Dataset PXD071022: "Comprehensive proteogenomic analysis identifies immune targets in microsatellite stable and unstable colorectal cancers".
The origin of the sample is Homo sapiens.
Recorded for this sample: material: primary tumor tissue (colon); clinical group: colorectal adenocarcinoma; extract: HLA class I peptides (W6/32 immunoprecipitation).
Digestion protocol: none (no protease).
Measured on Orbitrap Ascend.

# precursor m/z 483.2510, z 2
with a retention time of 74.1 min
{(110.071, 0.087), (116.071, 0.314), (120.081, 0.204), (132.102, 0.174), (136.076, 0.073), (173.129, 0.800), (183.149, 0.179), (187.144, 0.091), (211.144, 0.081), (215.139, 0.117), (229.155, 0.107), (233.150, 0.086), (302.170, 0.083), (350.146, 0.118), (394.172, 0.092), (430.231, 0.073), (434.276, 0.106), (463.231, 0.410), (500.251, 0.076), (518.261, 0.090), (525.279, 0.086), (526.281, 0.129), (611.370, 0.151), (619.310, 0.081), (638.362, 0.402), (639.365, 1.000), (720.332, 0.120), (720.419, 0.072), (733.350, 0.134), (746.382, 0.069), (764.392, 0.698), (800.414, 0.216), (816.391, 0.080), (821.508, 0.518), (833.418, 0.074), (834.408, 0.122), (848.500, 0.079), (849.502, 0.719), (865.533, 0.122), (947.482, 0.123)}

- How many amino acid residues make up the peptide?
  Number of residues: 9.

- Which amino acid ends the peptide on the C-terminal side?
  L/I, that is, leucine or isoleucine.

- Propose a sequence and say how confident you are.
  FPSSVTNTL (very strong, 98%)

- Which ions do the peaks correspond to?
  m/z 120.081: imm F
m/z 132.102: y1
m/z 215.139: y2-H2O
m/z 233.150: y2
m/z 430.231: y4-H2O
m/z 500.251: b5-H2O
m/z 518.261: b5
m/z 619.310: b6
m/z 733.350: b7
m/z 800.414: y8-H2O
m/z 816.391: b8-H2O
m/z 834.408: b8

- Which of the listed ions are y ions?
  y1 and y2.

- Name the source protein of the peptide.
  Mucin-4 (MUC4, Q99102), residues 123 to 131.